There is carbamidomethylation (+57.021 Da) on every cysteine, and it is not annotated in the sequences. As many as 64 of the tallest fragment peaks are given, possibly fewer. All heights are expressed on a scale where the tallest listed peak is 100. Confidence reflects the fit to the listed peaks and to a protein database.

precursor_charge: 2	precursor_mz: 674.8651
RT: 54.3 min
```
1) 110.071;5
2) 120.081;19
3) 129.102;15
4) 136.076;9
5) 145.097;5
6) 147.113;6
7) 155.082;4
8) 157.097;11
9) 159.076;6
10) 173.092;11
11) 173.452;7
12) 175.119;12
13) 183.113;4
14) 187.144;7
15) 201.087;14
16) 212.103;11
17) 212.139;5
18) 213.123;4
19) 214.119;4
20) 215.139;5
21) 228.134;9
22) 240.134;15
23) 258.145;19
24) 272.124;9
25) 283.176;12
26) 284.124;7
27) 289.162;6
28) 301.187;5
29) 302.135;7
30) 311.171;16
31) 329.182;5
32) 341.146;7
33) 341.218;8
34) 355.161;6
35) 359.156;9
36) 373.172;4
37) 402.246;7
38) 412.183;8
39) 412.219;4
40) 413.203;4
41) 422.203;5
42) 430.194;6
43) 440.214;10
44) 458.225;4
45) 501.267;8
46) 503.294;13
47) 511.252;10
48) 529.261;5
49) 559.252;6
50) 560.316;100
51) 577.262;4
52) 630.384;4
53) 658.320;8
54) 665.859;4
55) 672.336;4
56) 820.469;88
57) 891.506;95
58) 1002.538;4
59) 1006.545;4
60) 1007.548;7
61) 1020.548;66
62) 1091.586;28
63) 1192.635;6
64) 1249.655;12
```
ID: VGTAEAFIGTLNR - very strong, 99%
Elemental formula: C59H97N17O19 | Calculated mass: 1347.7147 Da | Precursor error: +0.7 ppm | Cleavages seen: 11 of 12 | From protein: N-terminal methylation protein (SMUL_2236, A0AA86ANE3)
Explained peaks: y5 = 560.32, y8 = 891.51, y7 = 820.47, y9 = 1020.55, y10 = 1091.59, imm. F = 120.08, b3 = 258.15, b4-18 = 311.17, b3-18 = 240.13, a2 = 129.10, int. AE = 201.09, y4 = 503.29, y12 = 1249.66, y1 = 175.12, int. TA = 173.09, b2 = 157.10, b5-18 = 440.21, b6-18 = 511.25, int. GTAE = 359.16, int. AEA = 272.12, int. LN = 228.13, b7-18 = 658.32, a6 = 501.27, y3 = 402.25, int. TL-28 = 187.14, int. TAE-18 = 284.12, int. TAE = 302.14, y2 = 289.16, y11 = 1192.64, int. GT = 159.08, b4 = 329.18, a4 = 301.19, int. TA-28 = 145.10, int. TL = 215.14, b6 = 529.26, y9-18 = 1002.54, b5 = 458.23, int. TA-18 = 155.08, int. TAEA = 373.17, prec-18^2+ = 665.86

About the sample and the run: Species listed for the study: Sulfurospirillum multivorans and Sulfurospirillum cavolei NBRC 109482. Proteomics of Sulfurospirillum multivorans and Sulfurospirillum cavolei to study fermentative hydrogen production. Cells were grown on pyruvate alone (fermentation) or pyruvate with fumarate as electron acceptor (respiration), and their proteomes were compared to identify the hydrogenase and enzymes involved in fermentation. Protease: trypsin. The fragmentation method was HCD, and the measurements were made on Orbitrap Fusion.